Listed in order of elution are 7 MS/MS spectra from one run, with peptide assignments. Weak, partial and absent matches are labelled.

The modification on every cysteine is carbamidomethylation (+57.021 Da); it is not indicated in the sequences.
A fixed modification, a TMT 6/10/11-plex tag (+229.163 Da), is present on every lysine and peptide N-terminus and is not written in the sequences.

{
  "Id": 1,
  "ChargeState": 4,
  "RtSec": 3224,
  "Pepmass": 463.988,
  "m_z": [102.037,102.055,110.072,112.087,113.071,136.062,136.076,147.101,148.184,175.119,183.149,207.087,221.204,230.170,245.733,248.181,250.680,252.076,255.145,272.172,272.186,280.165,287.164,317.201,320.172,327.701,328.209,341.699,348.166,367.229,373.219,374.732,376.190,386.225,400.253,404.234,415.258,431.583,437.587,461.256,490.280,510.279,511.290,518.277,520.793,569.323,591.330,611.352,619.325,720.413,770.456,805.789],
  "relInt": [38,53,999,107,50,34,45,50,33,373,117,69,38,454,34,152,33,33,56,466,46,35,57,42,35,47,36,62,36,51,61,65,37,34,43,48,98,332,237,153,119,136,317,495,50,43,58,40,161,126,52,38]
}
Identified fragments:
- y1 +R, 175.119
- y2 +P, 272.172
- y3 +T, 373.219
- y4 +H, 510.279
- y6 +PL, 720.413
- b1 +S, 317.201
- b2 +S, 404.234
- b3 +G, 461.256
- b4 +G, 518.277
- b5 +T, 619.325
- y2-NH3, 255.145
- b2-H2O, 386.225
- a4, 490.280
- a5, 591.330
- immonium H, 110.072
- immonium R-NH3, 112.087
- intact tag, 230.170
Putative IDs:
  SSGGTPLHS[Phospho]PLHTPR | 0.99
Mods: phosphorylation on S9
Formula: C74[13C]4H127N23[15N]O26P
Monoisotopic mass: 1851.9196 Da
Bonds covered: 10 of 14
Measured neutral mass: 1851.923 Da

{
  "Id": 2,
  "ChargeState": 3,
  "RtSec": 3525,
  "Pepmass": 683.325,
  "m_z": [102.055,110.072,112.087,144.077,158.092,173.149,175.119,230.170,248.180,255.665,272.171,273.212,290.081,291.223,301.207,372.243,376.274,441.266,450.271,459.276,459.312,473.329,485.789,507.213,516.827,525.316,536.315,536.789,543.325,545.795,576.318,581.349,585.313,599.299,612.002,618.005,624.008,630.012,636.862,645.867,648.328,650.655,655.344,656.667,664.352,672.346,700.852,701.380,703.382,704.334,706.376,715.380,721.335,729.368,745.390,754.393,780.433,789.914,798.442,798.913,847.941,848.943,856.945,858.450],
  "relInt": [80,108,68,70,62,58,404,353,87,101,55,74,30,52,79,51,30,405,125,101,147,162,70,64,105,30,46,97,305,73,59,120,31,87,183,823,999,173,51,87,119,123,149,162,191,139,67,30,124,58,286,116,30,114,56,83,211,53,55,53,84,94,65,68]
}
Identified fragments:
- y1 +R, 175.119
- y5, 543.325
- b1 +A, 301.207
- b2 +A, 372.243
- y1-NH3, 158.092
- y5-H2O, 525.316
- y8-H3PO4, 780.433
- y11-H3PO4^2+, 576.318
- y13-H3PO4^2+, 706.376
- b3-H3PO4, 441.266
- b5-H3PO4, 701.380
- b8-H3PO4^2+, 536.789
- b9-H3PO4^2+, 585.313
- b11-H3PO4^2+, 704.334
- a1, 273.212
- internal PYSQRP, 729.368
- immonium R-NH3, 112.087
- intact tag, 230.170
Putative IDs:
  AAS[Phospho]PYSQRPAS[Phospho]PTAVR | 0.98
Mods: phosphorylation on S3 and phosphorylation on S11
Formula: C79[13C]4H137N24[15N]O31P2
Monoisotopic mass: 2046.9492 Da
Bonds covered: 4 of 15
Measured neutral mass: 2046.953 Da

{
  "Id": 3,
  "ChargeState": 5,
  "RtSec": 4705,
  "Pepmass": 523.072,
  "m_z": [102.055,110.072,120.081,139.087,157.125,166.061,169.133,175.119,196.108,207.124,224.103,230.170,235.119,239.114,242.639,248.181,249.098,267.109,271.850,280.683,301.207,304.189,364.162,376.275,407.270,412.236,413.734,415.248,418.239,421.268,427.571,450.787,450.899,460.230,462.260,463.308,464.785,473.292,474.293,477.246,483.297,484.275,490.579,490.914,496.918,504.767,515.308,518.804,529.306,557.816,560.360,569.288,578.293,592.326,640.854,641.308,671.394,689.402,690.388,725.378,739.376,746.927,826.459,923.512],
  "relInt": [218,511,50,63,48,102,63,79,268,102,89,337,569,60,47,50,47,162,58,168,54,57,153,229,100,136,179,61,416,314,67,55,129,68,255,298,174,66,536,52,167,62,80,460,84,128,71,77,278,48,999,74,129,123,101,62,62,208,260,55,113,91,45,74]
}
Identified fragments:
- y1 +K, 376.275
- y2 +S, 463.308
- y3 +P, 560.360
- y3^2+, 280.683
- y4 +E, 689.402
- y5 +H, 826.459
- y5^2+, 413.734
- y6 +P, 923.512
- y6^2+, 462.260
- y7^2+ +L, 518.804
- b1 +A, 301.207
- b2 +N, 415.248
- b6^2+, 578.293
- y4-H2O, 671.394
- b3-H3PO4, 484.275
- b4-H3PO4^2+, 421.268
- b5-H3PO4^2+, 464.785
- b5-H2O^2+, 504.767
- b6-H3PO4^2+, 529.306
- b6-H2O^2+, 569.288
- b7-H3PO4^2+, 557.816
- b8-H3PO4^2+, 641.308
- b10-H3PO4^2+, 739.376
- internal PH-CO, 207.124
- internal PH, 235.119
- internal HE-CO, 239.114
- internal HE-H2O, 249.098
- internal HE, 267.109
- internal PHE, 364.162
- internal LPHE, 477.246
- immonium E, 102.055
- immonium H, 110.072
- intact tag, 230.170
Putative IDs:
  ANS[Phospho]KSEGS[Phospho]PVLPHEPSK | 0.90
  ANSKS[Phospho]EGS[Phospho]PVLPHEPSK | 0.05
The site of the modification is ambiguous.
Mods: phosphorylation on S3 and phosphorylation on S8
Formula: C99[13C]12H184N25[15N]3O39P2
Monoisotopic mass: 2610.3064 Da
Bonds covered: 10 of 16
Measured neutral mass: 2610.324 Da

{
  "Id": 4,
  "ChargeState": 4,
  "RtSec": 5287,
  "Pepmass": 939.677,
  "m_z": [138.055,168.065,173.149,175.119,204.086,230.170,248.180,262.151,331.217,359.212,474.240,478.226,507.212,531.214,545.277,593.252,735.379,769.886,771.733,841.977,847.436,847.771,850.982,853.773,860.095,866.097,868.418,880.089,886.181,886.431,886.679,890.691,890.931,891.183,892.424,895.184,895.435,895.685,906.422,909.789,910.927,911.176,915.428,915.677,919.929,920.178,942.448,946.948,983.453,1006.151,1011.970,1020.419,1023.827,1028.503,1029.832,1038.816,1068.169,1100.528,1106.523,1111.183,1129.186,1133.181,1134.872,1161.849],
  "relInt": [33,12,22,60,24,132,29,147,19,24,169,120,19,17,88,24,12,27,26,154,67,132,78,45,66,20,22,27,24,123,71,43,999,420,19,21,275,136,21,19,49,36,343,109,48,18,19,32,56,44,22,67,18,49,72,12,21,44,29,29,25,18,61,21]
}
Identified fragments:
- y1 +R, 175.119
- y2 +S, 262.151
- y4 +SE, 478.226
- y5 +D, 593.252
- b1 +E, 359.212
- b2 +D, 474.240
- b3 +A, 545.277
- b6 +PPE, 868.418
- b7 +D, 983.453
- b9^2+ +KE, 735.379
- b17^3+, 880.089
- y10-H3PO4, 1020.419
- y16-H3PO4^2+, 946.948
- b10-H3PO4^2+, 769.886
- b13-H3PO4^2+, 942.448
- a1, 331.217
- intact tag, 230.170
Putative IDs:
  EDAPPEDKES[Phospho]ESEAKLDGETAS[Phospho]DSESR | 0.50
  EDAPPEDKES[Phospho]ESEAKLDGET[Phospho]ASDSESR | 0.35
  EDAPPEDKESES[Phospho]EAKLDGETAS[Phospho]DSESR | 0.05
  EDAPPEDKESES[Phospho]EAKLDGET[Phospho]ASDSESR | 0.05
The site of the modification is ambiguous.
Measured neutral mass: 3754.679 Da

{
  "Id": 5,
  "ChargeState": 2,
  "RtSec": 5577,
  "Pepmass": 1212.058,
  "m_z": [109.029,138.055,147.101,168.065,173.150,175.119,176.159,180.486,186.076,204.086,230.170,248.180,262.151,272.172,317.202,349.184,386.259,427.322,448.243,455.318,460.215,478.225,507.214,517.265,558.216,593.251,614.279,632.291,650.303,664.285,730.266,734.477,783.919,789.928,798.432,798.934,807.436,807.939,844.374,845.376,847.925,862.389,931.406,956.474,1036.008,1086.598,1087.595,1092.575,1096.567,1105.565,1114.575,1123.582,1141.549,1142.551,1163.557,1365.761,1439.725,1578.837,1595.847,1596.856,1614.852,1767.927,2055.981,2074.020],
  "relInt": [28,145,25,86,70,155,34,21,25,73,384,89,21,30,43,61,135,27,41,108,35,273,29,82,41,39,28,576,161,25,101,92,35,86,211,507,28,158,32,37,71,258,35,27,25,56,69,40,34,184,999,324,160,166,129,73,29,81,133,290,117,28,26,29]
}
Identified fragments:
- y1 +R, 175.119
- y2 +S, 262.151
- y3 +S, 349.184
- y4 +E, 478.225
- y5 +D, 593.251
- y6 +A, 664.285
- y8 +PT, 862.389
- b1 +S, 317.202
- b2 +M, 448.243
- b4 +S[Phospho]D, 730.266
- y4-H2O, 460.215
- y8-H2O, 844.374
- y9-H3PO4, 931.406
- y11-H3PO4, 1141.549
- y13-H3PO4, 1595.847
- y13-H3PO4^2+, 798.432
- b3-H3PO4, 517.265
- b4-H3PO4, 632.291
- b6-H3PO4, 1086.598
- intact tag, 230.170
- b6-H3PO4 iso1, 1087.595
- y11-H3PO4 iso1, 1142.551
Putative IDs:
  SMS[Phospho]DPKPLS[Phospho]PTADESSR | 0.99
Mods: phosphorylation on S3 and phosphorylation on S9
Formula: C89[13C]8H163N23[15N]2O40P2S
Monoisotopic mass: 2422.0894 Da
Bonds covered: 10 of 16
Measured neutral mass: 2422.101 Da

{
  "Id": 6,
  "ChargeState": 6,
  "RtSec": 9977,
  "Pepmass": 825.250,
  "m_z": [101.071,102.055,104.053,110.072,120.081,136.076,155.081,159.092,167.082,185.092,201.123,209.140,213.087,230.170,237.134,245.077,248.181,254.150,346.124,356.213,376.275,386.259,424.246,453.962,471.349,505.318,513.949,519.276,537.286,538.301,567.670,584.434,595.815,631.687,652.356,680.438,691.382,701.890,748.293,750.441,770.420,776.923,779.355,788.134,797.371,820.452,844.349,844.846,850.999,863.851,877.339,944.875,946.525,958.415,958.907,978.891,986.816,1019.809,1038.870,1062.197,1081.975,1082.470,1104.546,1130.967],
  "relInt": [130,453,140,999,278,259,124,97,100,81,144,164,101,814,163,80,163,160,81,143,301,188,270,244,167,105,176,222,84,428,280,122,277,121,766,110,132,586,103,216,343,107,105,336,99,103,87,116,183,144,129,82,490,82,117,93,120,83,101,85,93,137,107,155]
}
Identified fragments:
- y1 +K, 376.275
- y2 +E, 505.318
- y4 +GE, 691.382
- y5^2+ +R, 424.246
- y7^2+ +ID, 538.301
- y8^2+ +D, 595.815
- y9^2+ +I, 652.356
- y10^2+ +V, 701.890
- y11^2+ +H, 770.420
- y11^3+, 513.949
- y15^2+, 946.525
- y16^3+ +K, 750.441
- y17^3+ +L, 788.134
- y21^3+, 944.875
- b4, 748.293
- b5 +E, 877.339
- b2-H3PO4, 356.213
- b3-H3PO4, 519.276
- b5-H3PO4, 779.355
- b12-H3PO4^2+, 844.349
- b14-H3PO4^2+, 958.415
- b17-H3PO4^2+, 1130.967
- internal PG, 155.081
- internal VH-CO, 209.140
- internal VH, 237.134
- internal ED, 245.077
- internal PGV, 254.150
- internal TED, 346.124
- internal LK, 471.349
- internal ILK, 584.434
- immonium Q, 101.071
- immonium E, 102.055
- immonium M, 104.053
- immonium H, 110.072
- immonium Y, 136.076
- intact tag, 230.170
- b12-H3PO4^2+ iso1, 844.846
Putative IDs:
  GS[Phospho]YMEVEDNRS[Phospho]QVETEDLILKPGVVHVIDIDRGEEK | 0.95
Mods: phosphorylation on S2 and phosphorylation on S11
Formula: C199[13C]12H346N51[15N]3O75P2S
Monoisotopic mass: 4945.4430 Da
Bonds covered: 15 of 35
Measured neutral mass: 4945.456 Da

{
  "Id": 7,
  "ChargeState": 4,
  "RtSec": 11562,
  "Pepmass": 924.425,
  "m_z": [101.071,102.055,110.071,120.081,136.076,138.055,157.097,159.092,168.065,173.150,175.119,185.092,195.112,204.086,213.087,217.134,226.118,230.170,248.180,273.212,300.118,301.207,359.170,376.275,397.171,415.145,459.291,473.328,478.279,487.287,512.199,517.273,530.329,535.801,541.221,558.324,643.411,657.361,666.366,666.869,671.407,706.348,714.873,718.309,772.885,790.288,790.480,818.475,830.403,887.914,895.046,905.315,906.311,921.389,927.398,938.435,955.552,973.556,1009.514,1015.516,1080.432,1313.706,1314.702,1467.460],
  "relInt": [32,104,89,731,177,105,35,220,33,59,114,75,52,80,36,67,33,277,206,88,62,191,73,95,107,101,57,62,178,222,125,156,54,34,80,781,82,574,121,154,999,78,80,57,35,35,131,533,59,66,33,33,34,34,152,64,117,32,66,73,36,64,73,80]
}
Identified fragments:
- y1 +R, 175.119
- y9^2+, 706.348
- b1 +A, 301.207
- b2 +W, 487.287
- b3 +A, 558.324
- b4 +L, 671.407
- b5 +F, 818.475
- y6-H3PO4, 955.552
- y6-H3PO4^2+, 478.279
- y9-H3PO4, 1313.706
- y9-H3PO4^2+, 657.361
- y10-H3PO4^2+, 714.873
- y13-H2O^2+, 927.398
- a1, 273.212
- a2, 459.291
- a3, 530.329
- a4, 643.411
- a5, 790.480
- internal PS-CO, 157.097
- internal PS, 185.092
- internal PP, 195.112
- internal DP, 213.087
- internal PQ, 226.118
- internal PSD, 300.118
- internal PFN, 359.170
- internal PPSD, 397.171
- internal PSDD, 415.145
- internal PPSDD, 512.199
- immonium Q, 101.071
- immonium E, 102.055
- immonium F, 120.081
- immonium Y, 136.076
- immonium W, 159.092
- intact tag, 230.170
- y9-H3PO4 iso1, 1314.702
Putative IDs:
  AWALFPPSDDYDDTDDDDPFNPQES[Phospho]KR | 0.90
Mods: phosphorylation on S25
Formula: C154[13C]8H231N36[15N]2O59P
Monoisotopic mass: 3693.6190 Da
Bonds covered: 7 of 26
Measured neutral mass: 3693.671 Da

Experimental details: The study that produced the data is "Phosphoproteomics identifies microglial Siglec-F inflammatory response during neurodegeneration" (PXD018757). The sample was prepared from Mus musculus. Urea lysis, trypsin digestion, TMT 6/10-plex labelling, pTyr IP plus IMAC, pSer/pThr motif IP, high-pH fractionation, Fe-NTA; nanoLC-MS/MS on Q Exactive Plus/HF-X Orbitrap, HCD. Recorded for this sample: method: TMT labelled, phosphopeptide enrichment, LC-MS/MS. The peptides result from digestion with trypsin. Fragmentation = HCD.